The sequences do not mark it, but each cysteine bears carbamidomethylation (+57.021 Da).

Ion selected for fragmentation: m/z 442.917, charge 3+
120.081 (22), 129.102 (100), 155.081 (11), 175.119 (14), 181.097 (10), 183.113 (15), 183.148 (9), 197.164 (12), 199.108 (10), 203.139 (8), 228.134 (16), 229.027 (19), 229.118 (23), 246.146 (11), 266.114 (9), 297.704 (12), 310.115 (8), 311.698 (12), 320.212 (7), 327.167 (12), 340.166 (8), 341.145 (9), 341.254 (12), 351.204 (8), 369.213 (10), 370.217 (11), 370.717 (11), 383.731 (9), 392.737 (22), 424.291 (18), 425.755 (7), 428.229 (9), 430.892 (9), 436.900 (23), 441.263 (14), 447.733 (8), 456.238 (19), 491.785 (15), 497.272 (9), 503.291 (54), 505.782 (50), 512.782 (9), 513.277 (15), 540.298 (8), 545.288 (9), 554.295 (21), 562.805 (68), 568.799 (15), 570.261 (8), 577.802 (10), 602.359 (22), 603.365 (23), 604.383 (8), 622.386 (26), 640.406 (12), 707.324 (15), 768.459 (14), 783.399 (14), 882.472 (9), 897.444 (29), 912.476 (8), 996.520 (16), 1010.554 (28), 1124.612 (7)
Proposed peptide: KVGIRETPENLA - 90%
Modified residues: none
Theoretical neutral mass: 1325.7303 Da
Bonds covered: 4 of 11
Identified fragments: 203.139 -> y2, 341.145 -> int PEN, 383.731 -> b7-18^2, 392.737 -> b7^2, 441.263 -> b8^2, 456.238 -> y8-18^2, 497.272 -> b9-17^2, 505.782 -> b9^2, 512.782 -> y9-18^2, 554.295 -> b10-17^2, 562.805 -> b10^2, 1010.554 -> b9, 1124.612 -> b10

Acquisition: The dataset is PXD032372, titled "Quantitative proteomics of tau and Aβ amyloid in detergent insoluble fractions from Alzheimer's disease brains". Sample origin: Homo sapiens. The digest was prepared with Lys-N. Setup: Orbitrap Eclipse, HCD.